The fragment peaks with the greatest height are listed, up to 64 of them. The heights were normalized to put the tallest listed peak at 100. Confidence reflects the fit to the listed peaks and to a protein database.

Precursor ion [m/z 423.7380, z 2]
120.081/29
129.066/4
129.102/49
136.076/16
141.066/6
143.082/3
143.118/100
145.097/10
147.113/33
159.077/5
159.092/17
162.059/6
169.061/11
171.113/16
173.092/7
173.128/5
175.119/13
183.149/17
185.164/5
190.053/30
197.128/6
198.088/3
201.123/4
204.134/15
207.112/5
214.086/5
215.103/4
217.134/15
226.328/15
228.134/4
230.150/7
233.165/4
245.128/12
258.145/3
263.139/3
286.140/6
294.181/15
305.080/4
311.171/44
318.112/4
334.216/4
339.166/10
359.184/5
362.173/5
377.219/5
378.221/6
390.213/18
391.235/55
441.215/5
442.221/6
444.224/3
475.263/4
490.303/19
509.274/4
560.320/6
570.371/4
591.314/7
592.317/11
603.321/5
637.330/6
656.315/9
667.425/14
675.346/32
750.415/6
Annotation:
F immonium: 120.08
y1-H2O: 129.10
y1: 147.11
a2: 159.08
b2-H2O: 169.06
internal GGI: 228.13
y2: 294.18
b4-H2O: 339.17
y3: 391.24
y4: 490.30
Top candidate: EGGIVPFK, probability 0.99
PTMs: none
Error: -3.8 ppm
Share of listed intensity explained: 29%
Bonds covered: 4 of 7
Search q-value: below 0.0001
Precursor neutral mass: 845.461 Da

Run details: The sample was obtained from Rattus norvegicus. Recorded for this sample: strain: Brown Norway; material: visual cortex; treatment: orchiectomy. Digestion of the proteins employed trypsin. MS instrument: Orbitrap Exploris 480.